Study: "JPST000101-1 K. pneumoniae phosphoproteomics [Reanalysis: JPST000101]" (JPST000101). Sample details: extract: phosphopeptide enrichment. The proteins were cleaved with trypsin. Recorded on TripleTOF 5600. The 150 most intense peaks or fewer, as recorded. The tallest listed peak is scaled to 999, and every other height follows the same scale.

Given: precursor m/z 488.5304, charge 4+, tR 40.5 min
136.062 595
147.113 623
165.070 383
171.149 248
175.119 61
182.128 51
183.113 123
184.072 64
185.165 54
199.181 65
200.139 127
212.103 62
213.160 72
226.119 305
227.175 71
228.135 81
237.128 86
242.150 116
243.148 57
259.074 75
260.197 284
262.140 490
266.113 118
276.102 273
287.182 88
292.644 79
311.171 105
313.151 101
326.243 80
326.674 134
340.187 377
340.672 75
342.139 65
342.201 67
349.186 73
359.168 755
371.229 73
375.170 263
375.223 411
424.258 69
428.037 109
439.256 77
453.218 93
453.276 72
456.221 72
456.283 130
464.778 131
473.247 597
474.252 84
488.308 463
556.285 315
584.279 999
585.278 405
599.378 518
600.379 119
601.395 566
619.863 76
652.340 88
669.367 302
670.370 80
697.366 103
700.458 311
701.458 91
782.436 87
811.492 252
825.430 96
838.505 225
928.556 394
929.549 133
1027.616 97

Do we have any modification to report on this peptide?
No modification to report.

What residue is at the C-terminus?
Lysine, written K.

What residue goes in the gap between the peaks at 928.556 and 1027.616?
That is a gap of 99.060, so it matches valine (V) (residue mass 99.068).

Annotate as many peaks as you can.
147.113 (y1 +K), 260.197 (y2 +I), 599.378 (y5 +PLE), 928.556 (y8 +SNK), 464.778 (y8^2+), 1027.616 (y9 +V), 359.168 (b3 +SRD), 456.221 (b4 +P), 584.279 (b5 +Q), 292.644 (b5^2+), 697.366 (b6 +L), 349.186 (b6^2+), 825.430 (b7 +Q), 371.229 (y3-18), 342.139 (b3-17), 340.672 (b6-17^2+), 556.285 (a5), 669.367 (a6), 340.187 (internal PLE), 453.276 (internal PLEI), 585.278 (b5 isotope), 600.379 (y5 isotope), 670.370 (a6 isotope)

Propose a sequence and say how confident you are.
SRDPQLQVVSNKPLEIK
Confidence in the match: 99%
Lower-ranked matches: none

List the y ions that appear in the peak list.
y1, y2, y5, y8 and y9.

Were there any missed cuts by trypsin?
Cleavage did not occur after R2; the total is 1.

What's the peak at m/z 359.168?
At m/z 359.168: b3, corresponding to the first 3 residues (SRD), charge 1+.

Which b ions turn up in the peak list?
b3, b4, b5, b6 and b7.